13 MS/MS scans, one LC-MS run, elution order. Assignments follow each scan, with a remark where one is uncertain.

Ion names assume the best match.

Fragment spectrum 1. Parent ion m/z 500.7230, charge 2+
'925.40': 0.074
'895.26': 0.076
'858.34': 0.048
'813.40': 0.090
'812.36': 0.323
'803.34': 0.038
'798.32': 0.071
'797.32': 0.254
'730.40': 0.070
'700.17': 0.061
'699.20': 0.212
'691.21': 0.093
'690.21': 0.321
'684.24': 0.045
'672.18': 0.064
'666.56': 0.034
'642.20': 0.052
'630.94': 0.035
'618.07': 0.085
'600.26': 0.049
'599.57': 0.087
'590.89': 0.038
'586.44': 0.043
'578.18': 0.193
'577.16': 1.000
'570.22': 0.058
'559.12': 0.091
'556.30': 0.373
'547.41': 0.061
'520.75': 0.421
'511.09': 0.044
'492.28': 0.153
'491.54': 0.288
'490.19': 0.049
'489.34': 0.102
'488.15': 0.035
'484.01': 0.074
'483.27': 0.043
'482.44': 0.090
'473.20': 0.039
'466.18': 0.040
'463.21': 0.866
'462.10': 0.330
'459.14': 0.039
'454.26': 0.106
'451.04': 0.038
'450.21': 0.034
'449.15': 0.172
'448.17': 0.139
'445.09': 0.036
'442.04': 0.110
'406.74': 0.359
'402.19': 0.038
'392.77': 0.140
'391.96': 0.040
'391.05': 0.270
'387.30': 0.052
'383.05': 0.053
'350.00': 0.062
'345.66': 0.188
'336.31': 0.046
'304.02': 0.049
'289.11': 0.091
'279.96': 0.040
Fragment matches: 383.05 is y3; 454.26 is y4; 491.54 is precursor-H2O^2+; 511.09 is y5; 547.41 is b6; 600.26 is b7-H2O; 618.07 is b7; 642.20 is y6; 895.26 is b9
ID: ALSSMGANYS
Match confidence: likely, 80%

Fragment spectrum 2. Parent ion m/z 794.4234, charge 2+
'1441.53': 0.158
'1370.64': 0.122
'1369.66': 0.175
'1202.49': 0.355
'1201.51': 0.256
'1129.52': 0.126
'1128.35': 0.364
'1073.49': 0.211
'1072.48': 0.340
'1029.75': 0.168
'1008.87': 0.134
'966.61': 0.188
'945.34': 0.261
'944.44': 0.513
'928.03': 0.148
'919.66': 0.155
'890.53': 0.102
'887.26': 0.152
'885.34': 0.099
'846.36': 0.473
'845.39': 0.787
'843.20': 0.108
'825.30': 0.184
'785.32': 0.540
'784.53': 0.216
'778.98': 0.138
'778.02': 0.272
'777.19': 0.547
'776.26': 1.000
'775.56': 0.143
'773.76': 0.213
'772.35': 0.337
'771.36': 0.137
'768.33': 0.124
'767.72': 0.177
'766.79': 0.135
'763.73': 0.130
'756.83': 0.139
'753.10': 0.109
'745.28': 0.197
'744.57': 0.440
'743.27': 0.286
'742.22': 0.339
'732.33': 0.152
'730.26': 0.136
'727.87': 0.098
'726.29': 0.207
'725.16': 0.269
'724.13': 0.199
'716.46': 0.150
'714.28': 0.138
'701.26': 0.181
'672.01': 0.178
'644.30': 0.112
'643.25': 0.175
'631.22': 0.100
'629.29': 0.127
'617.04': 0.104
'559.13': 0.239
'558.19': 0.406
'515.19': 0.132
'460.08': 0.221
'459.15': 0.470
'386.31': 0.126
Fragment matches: 459.15 is y5; 515.19 is b5; 558.19 is y6; 629.29 is y7; 643.25 is b6; 701.26 is y14^2+; 714.28 is a7; 725.16 is b7-NH3; 742.22 is b7; 825.30 is b8-H2O; 843.20 is b8; 845.39 is y9; 846.36 is y9 13C; 944.44 is y10; 945.34 is y10 13C; 1072.48 is y11; 1073.49 is y11 13C; 1128.35 is b11; 1129.52 is b11 13C; 1201.51 is y12; 1369.66 is b14; 1370.64 is b14 13C
ID: GQTVEQVTN(+0.98)AVGALAK as its M+1 isotope
Match confidence: very likely, 90%
PTMs: deamidation on N9; Intensity explained: 41%; Residues whose order the peaks leave open: G1-Q2, T3-V4, G12-L14, A15-K16

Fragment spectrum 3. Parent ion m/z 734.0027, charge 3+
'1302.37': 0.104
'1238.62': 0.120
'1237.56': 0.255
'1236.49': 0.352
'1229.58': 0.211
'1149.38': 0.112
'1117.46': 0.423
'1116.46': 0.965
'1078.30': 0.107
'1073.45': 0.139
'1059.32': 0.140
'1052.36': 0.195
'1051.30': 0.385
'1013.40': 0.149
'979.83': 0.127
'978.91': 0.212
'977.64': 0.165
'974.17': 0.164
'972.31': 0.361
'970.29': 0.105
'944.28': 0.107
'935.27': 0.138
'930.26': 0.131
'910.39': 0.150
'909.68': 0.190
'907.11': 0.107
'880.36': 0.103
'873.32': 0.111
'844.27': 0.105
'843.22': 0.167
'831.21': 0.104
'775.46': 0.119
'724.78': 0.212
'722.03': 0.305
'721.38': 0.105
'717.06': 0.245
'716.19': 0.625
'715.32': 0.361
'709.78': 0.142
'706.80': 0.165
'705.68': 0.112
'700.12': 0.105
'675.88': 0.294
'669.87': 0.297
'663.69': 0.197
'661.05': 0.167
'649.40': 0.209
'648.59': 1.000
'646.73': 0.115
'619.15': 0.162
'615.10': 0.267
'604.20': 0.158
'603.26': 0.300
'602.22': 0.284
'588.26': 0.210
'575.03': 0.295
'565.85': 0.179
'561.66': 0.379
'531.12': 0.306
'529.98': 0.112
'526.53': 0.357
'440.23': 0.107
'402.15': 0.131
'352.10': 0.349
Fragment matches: 440.23 is y7^2+; 526.53 is y9^2+; 561.66 is y10^2+; 575.03 is b10^2+; 588.26 is y5; 669.87 is y12^2+; 705.68 is y13^2+; 716.19 is y6; 717.06 is y6 13C; 843.22 is b7-H2O; 930.26 is b8-H2O; 977.64 is b17^2+; 978.91 is y17^2+; 1051.30 is y9; 1052.36 is y9 13C
ID: ELEDRFASEAN(+0.98)GYQDNIAR as its M+1 isotope
Match confidence: very likely, 85%
PTMs: deamidation on N11; Intensity explained: 27%; Residues whose order the peaks leave open: E1-L2, E3-F6, S8-E9, N11-G12, D15-I17, A18-R19

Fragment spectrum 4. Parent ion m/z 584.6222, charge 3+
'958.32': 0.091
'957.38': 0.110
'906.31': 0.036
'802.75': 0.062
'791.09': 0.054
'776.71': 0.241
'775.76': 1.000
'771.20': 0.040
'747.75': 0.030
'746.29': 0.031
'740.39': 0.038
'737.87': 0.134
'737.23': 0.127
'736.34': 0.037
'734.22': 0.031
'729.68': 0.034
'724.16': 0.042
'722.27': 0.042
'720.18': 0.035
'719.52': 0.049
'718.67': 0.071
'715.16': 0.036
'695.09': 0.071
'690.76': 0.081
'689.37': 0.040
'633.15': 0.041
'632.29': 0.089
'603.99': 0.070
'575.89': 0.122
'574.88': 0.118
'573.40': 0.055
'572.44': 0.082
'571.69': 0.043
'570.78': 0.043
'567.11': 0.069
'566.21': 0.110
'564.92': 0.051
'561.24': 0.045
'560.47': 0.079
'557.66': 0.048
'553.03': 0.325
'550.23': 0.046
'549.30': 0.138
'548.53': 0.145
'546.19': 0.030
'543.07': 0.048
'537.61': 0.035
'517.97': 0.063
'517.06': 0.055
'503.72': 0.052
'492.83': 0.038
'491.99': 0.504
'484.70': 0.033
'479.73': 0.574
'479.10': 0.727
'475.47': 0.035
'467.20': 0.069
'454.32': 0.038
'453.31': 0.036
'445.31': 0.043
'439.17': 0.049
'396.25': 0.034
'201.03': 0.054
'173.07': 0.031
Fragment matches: none made
ID: none found

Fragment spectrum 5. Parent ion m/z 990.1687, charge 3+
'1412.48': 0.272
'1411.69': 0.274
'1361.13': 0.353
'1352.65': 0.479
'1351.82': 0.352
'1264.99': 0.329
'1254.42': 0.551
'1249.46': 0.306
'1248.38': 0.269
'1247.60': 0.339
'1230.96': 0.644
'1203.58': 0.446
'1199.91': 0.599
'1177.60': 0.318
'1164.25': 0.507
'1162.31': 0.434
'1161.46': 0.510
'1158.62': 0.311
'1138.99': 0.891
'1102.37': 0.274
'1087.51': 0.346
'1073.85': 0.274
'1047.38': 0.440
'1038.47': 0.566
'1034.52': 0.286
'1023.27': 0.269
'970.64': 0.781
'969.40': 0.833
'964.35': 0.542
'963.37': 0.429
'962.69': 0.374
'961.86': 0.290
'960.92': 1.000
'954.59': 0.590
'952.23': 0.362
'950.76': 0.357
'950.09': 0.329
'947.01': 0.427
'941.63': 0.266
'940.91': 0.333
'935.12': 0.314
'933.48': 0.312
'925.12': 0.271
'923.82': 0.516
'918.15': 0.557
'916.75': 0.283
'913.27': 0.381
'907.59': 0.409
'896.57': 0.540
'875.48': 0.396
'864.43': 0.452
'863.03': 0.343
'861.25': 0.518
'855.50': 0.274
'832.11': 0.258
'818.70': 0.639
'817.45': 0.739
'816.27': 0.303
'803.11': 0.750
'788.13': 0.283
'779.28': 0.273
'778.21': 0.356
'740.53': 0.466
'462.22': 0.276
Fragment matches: 462.22 is y4; 740.53 is b13^2+; 788.13 is b14-H2O^2+; 803.11 is y14^2+; 861.25 is b15^2+; 896.57 is b16^2+; 907.59 is b8; 916.75 is y16^2+; 941.63 is b25^3+ or y25-H2O^3+; 960.92 is b17^2+; 1073.85 is b19-H2O^2+; 1164.25 is y20^2+; 1177.60 is y10; 1199.91 is y21^2+; 1254.42 is b22^2+; 1361.13 is b24^2+; 1411.69 is b25^2+ or y25-H2O^2+
ID: KALQ(+0.98)EAHQQTLDDLQAEEDKVN(+0.98)TLTK
Match confidence: long shot, 15%
Could also be: KALQEAHQ(+0.98)QTLDDLQAEEDKVN(+0.98)TLTK, long shot, 15%; KALQEAHQQTLDDLQ(+0.98)AEEDKVNTLTK as its M+1 isotope, long shot, 15%; KALQEAHQQ(+0.98)TLDDLQAEEDKVN(+0.98)TLTK, long shot, 10%

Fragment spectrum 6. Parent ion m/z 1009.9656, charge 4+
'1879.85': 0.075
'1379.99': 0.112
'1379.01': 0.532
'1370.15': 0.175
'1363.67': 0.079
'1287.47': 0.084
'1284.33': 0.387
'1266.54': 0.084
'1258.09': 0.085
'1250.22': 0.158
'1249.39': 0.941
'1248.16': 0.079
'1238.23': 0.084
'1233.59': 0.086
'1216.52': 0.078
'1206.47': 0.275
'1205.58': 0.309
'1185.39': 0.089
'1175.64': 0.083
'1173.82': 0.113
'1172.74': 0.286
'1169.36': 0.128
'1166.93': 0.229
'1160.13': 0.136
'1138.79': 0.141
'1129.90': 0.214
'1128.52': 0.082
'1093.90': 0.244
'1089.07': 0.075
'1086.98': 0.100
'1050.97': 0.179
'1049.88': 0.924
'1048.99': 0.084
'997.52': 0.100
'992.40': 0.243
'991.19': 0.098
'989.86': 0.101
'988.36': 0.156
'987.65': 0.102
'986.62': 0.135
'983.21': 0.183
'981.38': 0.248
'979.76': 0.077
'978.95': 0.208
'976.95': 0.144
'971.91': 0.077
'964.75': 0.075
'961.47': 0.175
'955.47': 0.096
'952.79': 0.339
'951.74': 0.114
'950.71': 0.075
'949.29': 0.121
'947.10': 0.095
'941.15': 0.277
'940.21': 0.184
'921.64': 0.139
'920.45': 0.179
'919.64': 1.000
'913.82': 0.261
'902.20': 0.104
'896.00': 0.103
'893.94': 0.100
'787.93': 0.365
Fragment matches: 976.95 is y27^3+; 1086.98 is y31^3+; 1160.13 is y22-H2O^2+; 1169.36 is y22^2+; 1172.74 is y33^3+; 1205.58 is y34^3+; 1249.39 is y35^3+; 1287.47 is y24^2+
ID: YQMVQEGTTAELLVHGVEQEDAGEYTCDAGHTQSIAR
Match confidence: toss-up, 40%

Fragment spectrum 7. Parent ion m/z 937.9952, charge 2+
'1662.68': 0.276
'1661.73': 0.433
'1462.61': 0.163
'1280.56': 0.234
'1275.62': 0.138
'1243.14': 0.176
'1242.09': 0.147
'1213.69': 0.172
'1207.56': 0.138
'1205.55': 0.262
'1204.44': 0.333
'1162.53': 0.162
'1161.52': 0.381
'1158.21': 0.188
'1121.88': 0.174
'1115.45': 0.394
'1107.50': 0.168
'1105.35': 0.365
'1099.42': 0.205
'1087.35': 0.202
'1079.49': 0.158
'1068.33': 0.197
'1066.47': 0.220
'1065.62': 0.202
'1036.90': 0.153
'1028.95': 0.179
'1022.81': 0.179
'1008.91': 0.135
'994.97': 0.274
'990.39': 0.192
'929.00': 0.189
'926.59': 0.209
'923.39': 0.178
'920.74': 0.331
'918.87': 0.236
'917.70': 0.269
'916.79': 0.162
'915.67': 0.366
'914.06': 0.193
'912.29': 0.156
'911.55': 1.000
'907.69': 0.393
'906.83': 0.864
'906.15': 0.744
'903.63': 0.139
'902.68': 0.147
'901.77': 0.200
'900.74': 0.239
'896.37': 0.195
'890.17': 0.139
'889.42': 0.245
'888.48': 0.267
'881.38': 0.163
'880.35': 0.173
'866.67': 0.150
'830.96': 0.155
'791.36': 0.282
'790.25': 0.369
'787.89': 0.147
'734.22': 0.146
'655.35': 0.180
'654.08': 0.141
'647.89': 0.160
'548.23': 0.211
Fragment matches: 548.23 is y5; 654.08 is b6-NH3; 790.25 is y7; 830.96 is y15^2+; 929.00 is precursor-H2O^2+; 990.39 is y9; 1068.33 is b10-NH3; 1087.35 is y10-H2O; 1105.35 is y10; 1204.44 is y11; 1205.55 is y11 13C; 1462.61 is y13
ID: ITVVQ(+0.98)EVDTVEIC(+57.02)GALK
Match confidence: likely, 70%
Could also be: ITVVQEVDTVEIC(+57.02)GALK as its M+1 isotope, long shot, 10%

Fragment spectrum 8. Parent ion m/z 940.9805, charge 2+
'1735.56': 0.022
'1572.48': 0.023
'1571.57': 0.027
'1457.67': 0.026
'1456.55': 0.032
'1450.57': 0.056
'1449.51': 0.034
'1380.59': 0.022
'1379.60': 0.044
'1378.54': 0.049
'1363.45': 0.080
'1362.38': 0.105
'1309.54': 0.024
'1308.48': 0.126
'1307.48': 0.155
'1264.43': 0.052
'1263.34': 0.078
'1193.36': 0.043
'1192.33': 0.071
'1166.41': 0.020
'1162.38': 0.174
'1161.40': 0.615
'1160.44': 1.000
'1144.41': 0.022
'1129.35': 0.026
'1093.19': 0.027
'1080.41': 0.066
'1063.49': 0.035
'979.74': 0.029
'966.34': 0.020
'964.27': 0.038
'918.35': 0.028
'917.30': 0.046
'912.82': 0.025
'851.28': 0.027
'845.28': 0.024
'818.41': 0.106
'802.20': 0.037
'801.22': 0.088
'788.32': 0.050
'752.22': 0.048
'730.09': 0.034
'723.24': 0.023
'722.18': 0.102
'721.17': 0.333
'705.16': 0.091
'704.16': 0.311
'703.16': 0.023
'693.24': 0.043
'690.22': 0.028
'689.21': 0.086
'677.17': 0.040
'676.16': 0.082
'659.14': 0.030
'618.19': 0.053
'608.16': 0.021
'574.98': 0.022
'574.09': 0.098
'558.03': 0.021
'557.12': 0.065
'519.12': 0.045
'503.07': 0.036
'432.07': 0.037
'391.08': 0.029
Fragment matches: none made
ID: not identified

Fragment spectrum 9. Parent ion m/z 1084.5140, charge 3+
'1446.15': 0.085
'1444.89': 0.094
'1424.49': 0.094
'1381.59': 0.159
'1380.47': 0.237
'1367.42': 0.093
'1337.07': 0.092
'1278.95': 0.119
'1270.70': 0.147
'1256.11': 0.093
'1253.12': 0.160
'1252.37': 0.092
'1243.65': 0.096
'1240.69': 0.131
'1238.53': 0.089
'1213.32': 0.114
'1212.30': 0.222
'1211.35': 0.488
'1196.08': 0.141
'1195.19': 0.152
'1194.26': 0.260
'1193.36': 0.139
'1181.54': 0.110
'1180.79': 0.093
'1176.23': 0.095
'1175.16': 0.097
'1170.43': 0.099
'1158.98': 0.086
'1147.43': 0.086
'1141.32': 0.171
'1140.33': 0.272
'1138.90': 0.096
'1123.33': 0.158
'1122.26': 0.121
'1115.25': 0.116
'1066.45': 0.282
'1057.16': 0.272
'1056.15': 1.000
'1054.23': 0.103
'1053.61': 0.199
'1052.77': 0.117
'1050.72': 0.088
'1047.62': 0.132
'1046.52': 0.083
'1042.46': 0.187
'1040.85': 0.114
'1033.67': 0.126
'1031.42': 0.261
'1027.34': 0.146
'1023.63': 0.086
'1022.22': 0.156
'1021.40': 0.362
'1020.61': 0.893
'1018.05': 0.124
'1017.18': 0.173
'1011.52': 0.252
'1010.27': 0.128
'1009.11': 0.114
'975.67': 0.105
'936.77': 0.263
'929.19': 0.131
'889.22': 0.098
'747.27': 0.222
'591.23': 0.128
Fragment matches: 591.23 is y5; 747.27 is y7; 1010.27 is b9-NH3; 1020.61 is y20^2+; 1027.34 is b9; 1031.42 is y11; 1056.15 is y21^2+; 1123.33 is b10-NH3; 1138.90 is b21^2+; 1140.33 is b10; 1141.32 is b10 13C; 1193.36 is b11-H2O; 1194.26 is y23^2+ or b11-NH3; 1211.35 is b11; 1212.30 is b11 13C; 1252.37 is b24^2+
ID: MNEDTGTDYLAPWQLAQVADGGGIGVVEESK as its M+1 isotope
Match confidence: very likely, 90%
PTMs: none; Intensity explained: 42%; Residues whose order the peaks leave open: M1-Y9, P12-D20, G22-I24, G25-V26, V27-K31

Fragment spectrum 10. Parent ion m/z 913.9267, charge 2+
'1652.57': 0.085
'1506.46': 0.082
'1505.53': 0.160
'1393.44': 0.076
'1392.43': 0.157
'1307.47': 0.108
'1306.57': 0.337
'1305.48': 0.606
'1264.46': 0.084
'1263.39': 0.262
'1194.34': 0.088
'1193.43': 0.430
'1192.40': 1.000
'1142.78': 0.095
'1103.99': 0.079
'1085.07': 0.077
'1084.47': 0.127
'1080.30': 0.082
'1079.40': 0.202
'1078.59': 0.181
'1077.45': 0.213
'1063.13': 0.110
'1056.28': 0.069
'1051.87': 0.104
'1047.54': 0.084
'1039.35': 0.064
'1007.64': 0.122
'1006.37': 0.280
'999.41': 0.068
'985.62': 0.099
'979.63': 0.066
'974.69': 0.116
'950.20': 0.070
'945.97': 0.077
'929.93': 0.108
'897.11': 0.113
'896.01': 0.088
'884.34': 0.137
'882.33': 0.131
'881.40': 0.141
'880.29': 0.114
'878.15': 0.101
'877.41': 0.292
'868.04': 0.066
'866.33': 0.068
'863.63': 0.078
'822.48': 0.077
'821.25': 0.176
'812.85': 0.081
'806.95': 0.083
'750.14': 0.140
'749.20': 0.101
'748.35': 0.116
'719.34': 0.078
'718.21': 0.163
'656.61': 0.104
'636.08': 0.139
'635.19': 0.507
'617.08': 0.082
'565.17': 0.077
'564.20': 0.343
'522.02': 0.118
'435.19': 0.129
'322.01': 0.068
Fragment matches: 322.01 is y2; 435.19 is y3; 522.02 is b5; 564.20 is y4; 565.17 is y4 13C; 617.08 is b6-H2O; 635.19 is y5 or b6; 748.35 is y6; 750.14 is b7; 821.25 is b8; 877.41 is y7; 950.20 is b9; 1006.37 is y8; 1077.45 is y9; 1078.59 is y9 13C; 1079.40 is b10; 1080.30 is b10 13C; 1192.40 is y10 or b11; 1263.39 is b12; 1264.46 is b12 13C; 1305.48 is y11; 1306.57 is y11 13C; 1392.43 is b13; 1393.44 is b13 13C; 1505.53 is b14; 1506.46 is b14 13C; 1652.57 is b15
ID: N(+0.98)ADGYIDAEELAEIFR
Match confidence: very likely, 95%
PTMs: deamidation on N1; Intensity explained: 60%; Residues whose order the peaks leave open: N1-Y5, I6-D7, L11-A12

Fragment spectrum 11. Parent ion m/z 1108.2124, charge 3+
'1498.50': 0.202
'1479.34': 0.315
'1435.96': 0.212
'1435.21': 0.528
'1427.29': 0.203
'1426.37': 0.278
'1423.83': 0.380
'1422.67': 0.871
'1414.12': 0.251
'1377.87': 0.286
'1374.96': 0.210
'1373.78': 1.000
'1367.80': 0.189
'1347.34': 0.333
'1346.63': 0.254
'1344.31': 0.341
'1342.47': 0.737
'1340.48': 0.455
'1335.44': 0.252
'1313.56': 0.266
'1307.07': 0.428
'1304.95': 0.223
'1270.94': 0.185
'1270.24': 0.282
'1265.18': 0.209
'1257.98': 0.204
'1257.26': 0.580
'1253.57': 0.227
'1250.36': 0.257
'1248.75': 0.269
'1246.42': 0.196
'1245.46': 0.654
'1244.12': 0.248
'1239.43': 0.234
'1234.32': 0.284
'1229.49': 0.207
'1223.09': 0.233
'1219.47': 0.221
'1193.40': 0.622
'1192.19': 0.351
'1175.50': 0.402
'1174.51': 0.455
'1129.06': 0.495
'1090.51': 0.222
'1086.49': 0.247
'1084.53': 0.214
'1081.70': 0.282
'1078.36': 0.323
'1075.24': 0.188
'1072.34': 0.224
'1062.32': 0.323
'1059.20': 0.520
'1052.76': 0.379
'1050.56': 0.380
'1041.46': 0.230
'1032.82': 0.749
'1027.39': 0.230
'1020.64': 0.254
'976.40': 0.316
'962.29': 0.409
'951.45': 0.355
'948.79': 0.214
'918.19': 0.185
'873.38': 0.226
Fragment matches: 962.29 is y16^2+; 1059.20 is y27^3+; 1129.06 is y19^2+; 1193.40 is y20^2+; 1253.57 is b11-NH3; 1257.26 is y21^2+; 1313.56 is y22^2+; 1342.47 is y23^2+; 1422.67 is y24^2+
ID: FFAIC(+57.02)GLQEGFEPFAINMQRPVTTWFSK as its M+1 isotope
Match confidence: toss-up, 55%
Could also be: FFAIC(+57.02)GLQEGFEPFAIN(+0.98)MQRPVTTWFSK, long shot, 10%; FFAIC(+57.02)GLQEGFEPFAINMQ(+0.98)RPVTTWFSK, long shot, 10%

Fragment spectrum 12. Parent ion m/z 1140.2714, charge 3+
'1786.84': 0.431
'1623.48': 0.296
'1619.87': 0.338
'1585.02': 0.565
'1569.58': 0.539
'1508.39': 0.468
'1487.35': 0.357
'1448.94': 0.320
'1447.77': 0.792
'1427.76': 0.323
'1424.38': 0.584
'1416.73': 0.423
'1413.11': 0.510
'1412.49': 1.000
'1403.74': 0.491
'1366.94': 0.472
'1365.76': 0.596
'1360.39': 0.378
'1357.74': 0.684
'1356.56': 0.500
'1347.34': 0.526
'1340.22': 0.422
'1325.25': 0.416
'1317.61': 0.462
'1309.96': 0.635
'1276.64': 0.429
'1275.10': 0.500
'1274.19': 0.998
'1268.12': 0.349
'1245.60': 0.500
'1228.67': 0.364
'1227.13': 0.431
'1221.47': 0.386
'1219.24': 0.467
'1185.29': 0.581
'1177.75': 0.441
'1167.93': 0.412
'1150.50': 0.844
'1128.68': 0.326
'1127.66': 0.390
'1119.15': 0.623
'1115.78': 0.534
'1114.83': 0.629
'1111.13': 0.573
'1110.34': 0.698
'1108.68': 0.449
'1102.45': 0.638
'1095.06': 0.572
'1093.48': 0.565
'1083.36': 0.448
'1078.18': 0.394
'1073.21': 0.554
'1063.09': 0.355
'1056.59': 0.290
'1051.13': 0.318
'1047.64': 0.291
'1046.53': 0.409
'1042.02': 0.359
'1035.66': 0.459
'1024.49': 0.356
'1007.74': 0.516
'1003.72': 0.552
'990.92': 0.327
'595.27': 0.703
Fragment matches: none made
ID: unidentified

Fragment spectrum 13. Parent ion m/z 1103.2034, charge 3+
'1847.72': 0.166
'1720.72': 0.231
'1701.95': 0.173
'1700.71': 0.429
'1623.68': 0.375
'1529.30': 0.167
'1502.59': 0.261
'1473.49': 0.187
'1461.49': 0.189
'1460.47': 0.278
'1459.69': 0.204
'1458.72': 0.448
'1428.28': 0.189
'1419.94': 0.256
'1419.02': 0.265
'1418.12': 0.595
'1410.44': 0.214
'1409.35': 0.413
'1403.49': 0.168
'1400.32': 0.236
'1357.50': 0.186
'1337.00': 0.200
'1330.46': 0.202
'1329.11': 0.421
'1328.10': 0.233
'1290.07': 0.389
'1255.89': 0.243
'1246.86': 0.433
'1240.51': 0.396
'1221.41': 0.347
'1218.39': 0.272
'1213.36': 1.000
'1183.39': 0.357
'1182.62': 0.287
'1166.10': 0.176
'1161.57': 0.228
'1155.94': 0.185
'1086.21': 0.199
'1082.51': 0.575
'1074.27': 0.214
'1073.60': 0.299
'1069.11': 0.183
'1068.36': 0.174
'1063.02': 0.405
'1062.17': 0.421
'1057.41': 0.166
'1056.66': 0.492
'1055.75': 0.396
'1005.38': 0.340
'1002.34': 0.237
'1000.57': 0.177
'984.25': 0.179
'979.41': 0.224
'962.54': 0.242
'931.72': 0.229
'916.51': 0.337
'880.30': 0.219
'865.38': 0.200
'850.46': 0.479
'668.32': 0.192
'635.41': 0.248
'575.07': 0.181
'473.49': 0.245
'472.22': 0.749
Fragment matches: 472.22 is y4; 575.07 is b6; 635.41 is y5; 850.46 is b17^2+; 865.38 is y7; 979.41 is y8; 1062.17 is b21^2+; 1183.39 is y10; 1221.41 is b24^2+; 1337.00 is b26^2+; 1403.49 is y12; 1409.35 is b27-H2O^2+; 1418.12 is b27^2+; 1458.72 is b15; 1459.69 is b15 13C; 1460.47 is y13; 1461.49 is y13 13C; 1720.72 is y15
ID: AFAGDIANQLATDAVQIFGGYGFNTEYPVEK as its M+1 isotope
Match confidence: toss-up, 40%
Could also be: AFAGDIAN(+0.98)QLATDAVQIFGGYGFNTEYPVEK, long shot, 25%; AFAGDIANQ(+0.98)LATDAVQIFGGYGFNTEYPVEK, long shot, 20%

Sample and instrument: Enzyme: trypsin. Tandem mass spectra were obtained by CID. MS2 resolution: low (0.5 m/z tolerance).